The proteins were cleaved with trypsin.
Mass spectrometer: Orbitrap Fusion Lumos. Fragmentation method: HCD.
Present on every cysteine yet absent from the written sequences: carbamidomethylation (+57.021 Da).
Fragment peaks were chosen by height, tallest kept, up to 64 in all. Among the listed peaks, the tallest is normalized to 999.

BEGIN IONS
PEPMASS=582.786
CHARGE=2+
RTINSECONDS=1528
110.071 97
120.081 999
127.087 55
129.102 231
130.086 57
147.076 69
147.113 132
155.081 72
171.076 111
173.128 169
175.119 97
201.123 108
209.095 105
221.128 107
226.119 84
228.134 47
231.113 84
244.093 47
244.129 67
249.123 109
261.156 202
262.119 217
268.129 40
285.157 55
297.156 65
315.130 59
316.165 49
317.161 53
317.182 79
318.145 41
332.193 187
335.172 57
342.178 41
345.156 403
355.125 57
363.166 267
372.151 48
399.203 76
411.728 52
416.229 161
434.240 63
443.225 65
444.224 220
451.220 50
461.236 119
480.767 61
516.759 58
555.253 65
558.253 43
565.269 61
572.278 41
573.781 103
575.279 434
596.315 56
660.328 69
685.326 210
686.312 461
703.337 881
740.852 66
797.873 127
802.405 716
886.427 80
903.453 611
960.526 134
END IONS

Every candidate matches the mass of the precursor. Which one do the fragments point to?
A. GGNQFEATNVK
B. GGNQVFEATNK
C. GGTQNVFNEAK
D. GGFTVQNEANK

The answer is D, GGFTVQNEANK.

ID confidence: secure
Identified fragments:
| m/z | ion |
|---|---|
| 120.08 | immonium F |
| 129.10 | y(1)-H2O |
| 130.09 | y(1)-NH3 |
| 147.11 | y(1) |
| 173.13 | internal-TV-CO |
| 201.12 | internal-TV |
| 221.13 | internal-FT-CO |
| 228.13 | internal-VQ |
| 231.11 | internal-FT-H2O |
| 244.09 | internal-NE |
| 244.13 | y(2)-NH3 |
| 249.12 | internal-FT |
| 261.16 | y(2) |
| 262.12 | b(3) |
| 315.13 | internal-NEA |
| 332.19 | y(3) |
| 335.17 | a(4) |
| 342.18 | internal-VQN |
| 345.16 | b(4)-H2O |
| 363.17 | b(4) |
| 372.15 | internal-QNE |
| 443.23 | y(4)-H2O |
| 444.22 | b(5)-H2O |
| 461.24 | y(4) |
| 516.76 | y(9)-H2O++ |
| 558.25 | y(5)-NH3 |
| 572.28 | b(6)-H2O |
| 573.78 | parent-H2O++ |
| 575.28 | y(5) |
| 685.33 | y(6)-H2O |
| 686.31 | y(6)-NH3 |
| 703.34 | y(6) |
| 802.41 | y(7) |
| 886.43 | y(8)-NH3 |
| 903.45 | y(8) |